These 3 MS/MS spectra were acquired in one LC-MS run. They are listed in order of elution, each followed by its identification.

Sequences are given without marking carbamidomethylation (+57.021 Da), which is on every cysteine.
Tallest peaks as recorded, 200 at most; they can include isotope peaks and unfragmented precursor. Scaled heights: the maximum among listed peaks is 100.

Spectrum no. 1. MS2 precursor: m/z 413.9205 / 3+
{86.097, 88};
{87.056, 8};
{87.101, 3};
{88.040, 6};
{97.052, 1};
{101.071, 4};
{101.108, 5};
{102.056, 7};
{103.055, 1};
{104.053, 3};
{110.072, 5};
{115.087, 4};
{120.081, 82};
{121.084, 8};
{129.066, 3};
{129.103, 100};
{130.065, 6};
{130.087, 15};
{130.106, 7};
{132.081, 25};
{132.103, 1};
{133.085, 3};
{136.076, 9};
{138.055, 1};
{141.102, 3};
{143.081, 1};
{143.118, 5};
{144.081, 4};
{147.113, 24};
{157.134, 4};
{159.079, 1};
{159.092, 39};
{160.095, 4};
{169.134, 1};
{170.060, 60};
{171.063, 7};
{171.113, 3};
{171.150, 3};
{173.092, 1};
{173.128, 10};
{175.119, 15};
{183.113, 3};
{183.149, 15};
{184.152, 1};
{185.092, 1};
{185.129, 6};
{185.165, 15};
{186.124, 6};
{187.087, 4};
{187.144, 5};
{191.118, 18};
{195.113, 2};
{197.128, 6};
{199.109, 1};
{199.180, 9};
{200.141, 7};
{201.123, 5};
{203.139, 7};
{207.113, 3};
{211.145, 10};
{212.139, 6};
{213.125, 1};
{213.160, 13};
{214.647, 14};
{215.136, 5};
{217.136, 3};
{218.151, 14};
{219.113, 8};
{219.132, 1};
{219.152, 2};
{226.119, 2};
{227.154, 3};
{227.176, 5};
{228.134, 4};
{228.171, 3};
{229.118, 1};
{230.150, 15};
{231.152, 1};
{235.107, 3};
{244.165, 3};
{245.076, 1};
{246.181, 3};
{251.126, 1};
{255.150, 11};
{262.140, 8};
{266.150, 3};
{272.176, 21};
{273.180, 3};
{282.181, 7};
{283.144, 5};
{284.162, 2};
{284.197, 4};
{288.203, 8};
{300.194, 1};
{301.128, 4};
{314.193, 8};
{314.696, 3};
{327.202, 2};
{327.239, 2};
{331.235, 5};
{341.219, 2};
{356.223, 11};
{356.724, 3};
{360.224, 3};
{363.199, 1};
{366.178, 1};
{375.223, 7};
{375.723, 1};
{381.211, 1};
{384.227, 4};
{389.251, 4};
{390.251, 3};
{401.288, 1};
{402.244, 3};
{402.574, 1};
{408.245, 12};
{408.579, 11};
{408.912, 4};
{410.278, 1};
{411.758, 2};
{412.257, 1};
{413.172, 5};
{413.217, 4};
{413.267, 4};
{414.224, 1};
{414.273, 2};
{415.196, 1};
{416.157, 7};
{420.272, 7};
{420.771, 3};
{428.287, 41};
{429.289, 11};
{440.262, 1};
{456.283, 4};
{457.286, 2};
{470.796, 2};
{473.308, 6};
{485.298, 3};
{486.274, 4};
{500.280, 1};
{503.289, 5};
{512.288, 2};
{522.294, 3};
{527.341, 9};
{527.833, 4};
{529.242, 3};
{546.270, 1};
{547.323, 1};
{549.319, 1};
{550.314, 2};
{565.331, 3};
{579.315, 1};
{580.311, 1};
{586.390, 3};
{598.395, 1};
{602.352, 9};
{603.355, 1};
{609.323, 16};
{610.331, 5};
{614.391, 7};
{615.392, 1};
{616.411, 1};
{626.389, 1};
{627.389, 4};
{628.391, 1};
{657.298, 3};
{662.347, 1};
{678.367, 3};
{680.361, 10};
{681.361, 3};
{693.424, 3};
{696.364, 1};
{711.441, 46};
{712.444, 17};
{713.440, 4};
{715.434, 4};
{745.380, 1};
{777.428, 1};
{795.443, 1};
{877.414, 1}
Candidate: WITKPSVPLAK [0.99]
Bonds covered: 9 of 10
Explained peaks: {"147.113": "y1+", "218.151": "y2+", "331.235": "y3+", "428.287": "y4+", "214.647": "y4++", "614.391": "y6+", "711.441": "y7+", "356.223": "y7++", "420.272": "y8++", "470.796": "y9++", "527.341": "y10++", "547.323": "b10++", "129.103": "y1-H2O+", "130.087": "y1-NH3+", "200.141": "y2-H2O+", "201.123": "y2-NH3+", "410.278": "y4-H2O+", "693.424": "y7-H2O+", "411.758": "y8-NH3++", "512.288": "b4-NH3+", "795.443": "b7-NH3+", "503.289": "b9-NH3++", "272.176": "a2+", "408.245": "precursor-NH3+++", "266.150": "int PSV-H2O", "282.181": "int PLA", "284.162": "int PSV", "327.202": "int TKP", "381.211": "int PSVP", "412.257": "int KPSV", "565.331": "int PSVPLA", "86.097": "immonium L/I", "101.108": "immonium K", "159.092": "immonium W", "87.101": "immonium L/I M+1", "130.106": "y1-H2O+ M+1", "160.095": "immonium W M+1", "219.152": "y2+ M+1", "273.180": "a2+ M+1", "356.724": "y7++ M+1", "408.579": "precursor-NH3+++ M+1", "408.912": "precursor-NH3+++ M+2", "420.771": "y8++ M+1", "429.289": "y4+ M+1", "615.392": "y6+ M+1", "712.444": "y7+ M+1"}

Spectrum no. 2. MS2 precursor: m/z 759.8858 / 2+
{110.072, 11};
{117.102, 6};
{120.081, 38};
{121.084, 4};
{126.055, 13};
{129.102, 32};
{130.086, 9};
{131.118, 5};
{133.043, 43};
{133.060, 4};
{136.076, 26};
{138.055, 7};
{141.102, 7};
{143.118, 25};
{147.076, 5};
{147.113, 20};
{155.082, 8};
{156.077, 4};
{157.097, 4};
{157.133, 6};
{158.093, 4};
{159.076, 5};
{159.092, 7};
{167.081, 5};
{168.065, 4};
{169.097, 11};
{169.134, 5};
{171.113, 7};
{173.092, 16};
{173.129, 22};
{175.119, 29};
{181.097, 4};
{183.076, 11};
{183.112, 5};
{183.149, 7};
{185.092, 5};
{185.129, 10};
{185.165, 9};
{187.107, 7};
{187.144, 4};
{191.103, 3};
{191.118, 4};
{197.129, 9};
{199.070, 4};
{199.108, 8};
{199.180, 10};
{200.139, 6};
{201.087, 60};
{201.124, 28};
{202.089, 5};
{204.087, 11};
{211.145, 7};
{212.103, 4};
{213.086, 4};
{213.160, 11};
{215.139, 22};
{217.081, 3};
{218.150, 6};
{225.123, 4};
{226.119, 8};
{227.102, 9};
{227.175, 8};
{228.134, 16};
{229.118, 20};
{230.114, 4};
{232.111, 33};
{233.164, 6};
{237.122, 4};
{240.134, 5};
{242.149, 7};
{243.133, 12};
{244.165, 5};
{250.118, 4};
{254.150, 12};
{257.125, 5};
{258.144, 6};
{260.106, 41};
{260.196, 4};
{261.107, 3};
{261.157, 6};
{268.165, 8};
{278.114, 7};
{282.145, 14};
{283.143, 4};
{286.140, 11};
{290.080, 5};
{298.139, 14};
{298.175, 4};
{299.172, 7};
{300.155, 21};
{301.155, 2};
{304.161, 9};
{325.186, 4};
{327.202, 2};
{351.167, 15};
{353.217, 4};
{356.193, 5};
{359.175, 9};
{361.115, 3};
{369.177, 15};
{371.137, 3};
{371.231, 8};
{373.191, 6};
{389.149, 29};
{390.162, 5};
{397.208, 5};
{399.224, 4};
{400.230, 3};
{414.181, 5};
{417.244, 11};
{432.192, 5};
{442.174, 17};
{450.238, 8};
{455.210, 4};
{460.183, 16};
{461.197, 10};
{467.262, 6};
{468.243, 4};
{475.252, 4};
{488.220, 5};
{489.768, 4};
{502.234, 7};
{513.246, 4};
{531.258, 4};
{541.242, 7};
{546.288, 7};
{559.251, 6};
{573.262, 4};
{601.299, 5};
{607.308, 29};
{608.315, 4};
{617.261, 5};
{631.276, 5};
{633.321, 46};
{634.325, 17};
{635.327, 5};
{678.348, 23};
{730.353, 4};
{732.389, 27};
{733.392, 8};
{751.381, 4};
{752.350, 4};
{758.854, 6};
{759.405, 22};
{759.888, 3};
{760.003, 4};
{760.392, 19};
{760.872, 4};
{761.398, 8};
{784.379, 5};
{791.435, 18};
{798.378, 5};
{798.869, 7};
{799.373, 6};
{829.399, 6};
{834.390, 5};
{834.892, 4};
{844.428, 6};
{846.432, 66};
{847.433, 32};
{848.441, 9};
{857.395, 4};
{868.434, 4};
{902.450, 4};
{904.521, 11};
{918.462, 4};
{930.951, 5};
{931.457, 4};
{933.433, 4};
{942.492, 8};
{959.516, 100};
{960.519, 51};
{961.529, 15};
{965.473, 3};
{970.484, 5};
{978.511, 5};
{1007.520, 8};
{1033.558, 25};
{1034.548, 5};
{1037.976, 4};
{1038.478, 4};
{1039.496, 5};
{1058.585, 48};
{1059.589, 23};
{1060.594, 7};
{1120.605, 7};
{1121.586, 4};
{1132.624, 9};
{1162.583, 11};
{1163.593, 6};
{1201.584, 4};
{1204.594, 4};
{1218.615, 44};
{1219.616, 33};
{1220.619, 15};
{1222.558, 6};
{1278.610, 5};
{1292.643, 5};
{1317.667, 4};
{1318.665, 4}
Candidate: EAVCVLNVSEIER at M+1 [0.99]
Bonds covered: 11 of 12
Explained peaks: {"175.119": "y1+", "304.161": "y2+", "417.244": "y3+", "546.288": "y4+", "633.321": "y5+", "732.389": "y6+", "846.432": "y7+", "959.516": "y8+", "1058.585": "y9+", "1218.615": "y10+", "201.087": "b2+", "300.155": "b3+", "460.183": "b4+", "559.251": "b5+", "158.093": "y1-NH3+", "829.399": "y7-NH3+", "942.492": "y8-NH3+", "1201.584": "y10-NH3+", "601.299": "y10-NH3++", "183.076": "b2-H2O+", "282.145": "b3-H2O+", "442.174": "b4-H2O+", "541.242": "b5-H2O+", "173.092": "a2+", "432.192": "a4+", "531.258": "a5+", "327.202": "int VLN", "359.175": "int VCV", "373.191": "int CVL", "133.043": "immonium C(cam)", "202.089": "b2+ M+1", "301.155": "b3+ M+1", "634.325": "y5+ M+1", "635.327": "y5+ M+2", "733.392": "y6+ M+1", "847.433": "y7+ M+1", "848.441": "y7+ M+2", "960.519": "y8+ M+1", "961.529": "y8+ M+2", "1059.589": "y9+ M+1", "1060.594": "y9+ M+2", "1219.616": "y10+ M+1", "1220.619": "y10+ M+2"}

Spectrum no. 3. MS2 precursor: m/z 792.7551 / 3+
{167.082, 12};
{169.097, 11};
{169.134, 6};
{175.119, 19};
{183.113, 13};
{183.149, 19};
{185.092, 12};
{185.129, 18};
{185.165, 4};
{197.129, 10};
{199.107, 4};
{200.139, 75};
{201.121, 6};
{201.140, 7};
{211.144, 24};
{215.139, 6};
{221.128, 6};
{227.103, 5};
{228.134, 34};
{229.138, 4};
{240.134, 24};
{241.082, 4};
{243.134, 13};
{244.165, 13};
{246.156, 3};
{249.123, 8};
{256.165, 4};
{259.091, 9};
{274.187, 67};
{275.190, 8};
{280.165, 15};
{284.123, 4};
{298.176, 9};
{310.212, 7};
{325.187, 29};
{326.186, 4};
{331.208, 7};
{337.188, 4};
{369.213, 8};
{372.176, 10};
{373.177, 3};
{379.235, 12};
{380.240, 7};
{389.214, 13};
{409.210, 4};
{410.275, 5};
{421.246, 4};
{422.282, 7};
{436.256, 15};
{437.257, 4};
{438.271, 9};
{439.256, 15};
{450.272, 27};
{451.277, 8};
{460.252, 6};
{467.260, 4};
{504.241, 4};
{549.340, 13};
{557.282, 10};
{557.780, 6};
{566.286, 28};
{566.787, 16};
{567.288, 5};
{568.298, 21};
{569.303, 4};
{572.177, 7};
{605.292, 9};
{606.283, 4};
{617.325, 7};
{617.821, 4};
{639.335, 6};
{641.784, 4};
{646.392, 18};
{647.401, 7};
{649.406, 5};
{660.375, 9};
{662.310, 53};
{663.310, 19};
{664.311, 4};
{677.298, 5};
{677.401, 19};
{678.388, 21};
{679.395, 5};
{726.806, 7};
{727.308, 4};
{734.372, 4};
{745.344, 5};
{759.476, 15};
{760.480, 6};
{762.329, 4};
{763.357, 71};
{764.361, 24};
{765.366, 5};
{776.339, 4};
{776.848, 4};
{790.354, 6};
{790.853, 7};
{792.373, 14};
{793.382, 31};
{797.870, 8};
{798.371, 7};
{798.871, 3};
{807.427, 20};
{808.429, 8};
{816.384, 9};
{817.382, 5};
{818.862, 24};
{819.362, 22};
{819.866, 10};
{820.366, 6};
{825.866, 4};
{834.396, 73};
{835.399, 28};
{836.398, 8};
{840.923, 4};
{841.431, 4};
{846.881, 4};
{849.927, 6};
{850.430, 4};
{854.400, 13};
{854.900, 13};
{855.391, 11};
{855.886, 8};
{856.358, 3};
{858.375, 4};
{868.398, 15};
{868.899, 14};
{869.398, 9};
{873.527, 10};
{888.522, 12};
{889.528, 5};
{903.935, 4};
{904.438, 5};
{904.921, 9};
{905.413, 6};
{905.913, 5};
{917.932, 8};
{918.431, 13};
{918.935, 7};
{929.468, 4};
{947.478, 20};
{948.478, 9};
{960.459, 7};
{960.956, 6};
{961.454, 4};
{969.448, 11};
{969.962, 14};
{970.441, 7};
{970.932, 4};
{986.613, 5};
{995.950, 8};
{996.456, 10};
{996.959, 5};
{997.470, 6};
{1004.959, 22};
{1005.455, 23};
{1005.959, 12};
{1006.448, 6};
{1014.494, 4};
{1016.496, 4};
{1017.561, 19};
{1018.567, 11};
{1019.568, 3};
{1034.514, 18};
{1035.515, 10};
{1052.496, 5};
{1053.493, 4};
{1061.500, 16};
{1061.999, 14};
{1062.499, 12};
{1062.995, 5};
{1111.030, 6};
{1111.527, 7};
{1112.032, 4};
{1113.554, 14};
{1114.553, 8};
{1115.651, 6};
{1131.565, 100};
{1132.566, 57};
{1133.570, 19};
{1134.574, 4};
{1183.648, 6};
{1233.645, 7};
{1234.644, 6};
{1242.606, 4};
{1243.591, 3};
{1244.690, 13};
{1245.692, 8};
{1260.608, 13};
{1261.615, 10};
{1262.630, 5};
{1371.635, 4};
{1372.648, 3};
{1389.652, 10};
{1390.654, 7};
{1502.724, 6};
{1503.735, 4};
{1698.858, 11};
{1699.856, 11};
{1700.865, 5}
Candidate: NLPLPAAPVLEEPSLATGTDDVR at M+1 [0.99]
Bonds covered: 18 of 22
Explained peaks: {"175.119": "y1+", "274.187": "y2+", "389.214": "y3+", "504.241": "y4+", "605.292": "y5+", "662.310": "y6+", "763.357": "y7+", "834.396": "y8+", "947.478": "y9+", "1034.514": "y10+", "1131.565": "y11+", "566.286": "y11++", "1260.608": "y12+", "1389.652": "y13+", "1502.724": "y14+", "1698.858": "y16+", "849.927": "y16++", "228.134": "b2+", "325.187": "b3+", "438.271": "b4+", "677.401": "b7+", "873.527": "b9+", "986.613": "b10+", "1115.651": "b11+", "1244.690": "b12+", "745.344": "y7-H2O+", "816.384": "y8-H2O+", "929.468": "y9-H2O+", "1016.496": "y10-H2O+", "1113.554": "y11-H2O+", "557.282": "y11-H2O++", "1242.606": "y12-H2O+", "1243.591": "y12-NH3+", "1371.635": "y13-H2O+", "840.923": "y16-H2O++", "421.246": "b4-NH3+", "660.375": "b7-NH3+", "200.139": "a2+", "410.275": "a4+", "649.406": "a7+", "167.082": "int PS-H2O", "169.097": "int PA", "169.134": "int PV-CO", "183.149": "int LP-CO", "185.092": "int PS", "185.129": "int LA", "197.129": "int PV", "199.107": "int EP-CO", "211.144": "int LP", "215.139": "int LE-CO", "227.103": "int EP", "240.134": "int PAA", "241.082": "int EE-H2O", "243.134": "int LE", "259.091": "int EE", "280.165": "int PSL-H2O", "298.176": "int PSL", "310.212": "int PVL", "337.188": "int PAAP", "369.213": "int PSLA", "372.176": "int LEE", "379.235": "int PLPA", "436.256": "int PAAPV", "439.256": "int PVLE", "450.272": "int PLPAA", "549.340": "int PAAPVL", "568.298": "int PVLEE", "201.140": "a2+ M+1", "229.138": "b2+ M+1", "275.190": "y2+ M+1", "373.177": "int LEE M+1", "437.257": "int PAAPV M+1", "451.277": "int PLPAA M+1", "557.780": "y11-H2O++ M+1", "566.787": "y11++ M+1", "567.288": "y11++ M+2", "569.303": "int PVLEE M+1", "663.310": "y6+ M+1", "664.311": "y6+ M+2", "764.361": "y7+ M+1", "765.366": "y7+ M+2", "817.382": "y8-H2O+ M+1", "835.399": "y8+ M+1", "836.398": "y8+ M+2", "841.431": "y16-H2O++ M+1", "850.430": "y16++ M+1", "948.478": "y9+ M+1", "1035.515": "y10+ M+1", "1114.553": "y11-H2O+ M+1", "1132.566": "y11+ M+1", "1133.570": "y11+ M+2", "1134.574": "y11+ M+3", "1245.692": "b12+ M+1", "1261.615": "y12+ M+1", "1372.648": "y13-H2O+ M+1", "1390.654": "y13+ M+1", "1503.735": "y14+ M+1", "1699.856": "y16+ M+1", "1700.865": "y16+ M+2"}

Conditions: The sample is from Giardia lamblia ATCC 50803. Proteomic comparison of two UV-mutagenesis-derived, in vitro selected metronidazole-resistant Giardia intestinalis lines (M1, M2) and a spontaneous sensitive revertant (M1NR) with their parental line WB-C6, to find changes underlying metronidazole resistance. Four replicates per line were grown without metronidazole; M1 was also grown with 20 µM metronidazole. The digest was prepared with trypsin. Which instrument and fragmentation? Q Exactive Plus and HCD.